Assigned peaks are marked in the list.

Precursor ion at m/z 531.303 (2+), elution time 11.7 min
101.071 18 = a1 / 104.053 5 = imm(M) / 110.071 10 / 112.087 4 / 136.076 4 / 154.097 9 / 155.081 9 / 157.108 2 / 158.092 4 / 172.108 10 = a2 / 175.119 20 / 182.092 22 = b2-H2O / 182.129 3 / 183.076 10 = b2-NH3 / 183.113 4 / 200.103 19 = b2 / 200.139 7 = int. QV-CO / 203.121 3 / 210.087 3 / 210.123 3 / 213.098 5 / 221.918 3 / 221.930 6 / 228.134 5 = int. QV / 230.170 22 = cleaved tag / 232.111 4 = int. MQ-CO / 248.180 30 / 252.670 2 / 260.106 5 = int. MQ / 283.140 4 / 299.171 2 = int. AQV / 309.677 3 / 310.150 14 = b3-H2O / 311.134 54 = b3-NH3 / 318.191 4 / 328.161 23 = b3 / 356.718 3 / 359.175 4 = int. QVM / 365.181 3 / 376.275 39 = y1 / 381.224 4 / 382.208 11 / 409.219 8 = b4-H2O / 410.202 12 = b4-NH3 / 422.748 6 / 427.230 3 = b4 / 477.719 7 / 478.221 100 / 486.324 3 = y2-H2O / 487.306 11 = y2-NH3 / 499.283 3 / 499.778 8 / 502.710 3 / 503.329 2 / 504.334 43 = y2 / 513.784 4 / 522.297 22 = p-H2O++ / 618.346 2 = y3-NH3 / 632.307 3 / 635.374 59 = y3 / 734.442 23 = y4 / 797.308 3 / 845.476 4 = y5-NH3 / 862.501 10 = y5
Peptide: QAQVMQK(tmt), probability 99%
Chemical formula: C42[13C]4H81N12[15N]O13S
Backbone bonds with an ion: 5 of 6
Source protein: Nucleoid-associated protein DQK91_10165 (DQK91_10165, A0A6P1ZI40)
Residues: 10-16
Organism: Oceanidesulfovibrio marinus

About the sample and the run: Sample species: Oceanidesulfovibrio marinus. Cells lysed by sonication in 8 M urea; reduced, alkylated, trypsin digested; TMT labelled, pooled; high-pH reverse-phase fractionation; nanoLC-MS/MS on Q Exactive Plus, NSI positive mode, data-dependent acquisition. Sample conditions: run type: fraction series; strain: CS1; material: cells. Protease for the digest: trypsin. MS2 spectra: HCD, acquired on Q Exactive Plus.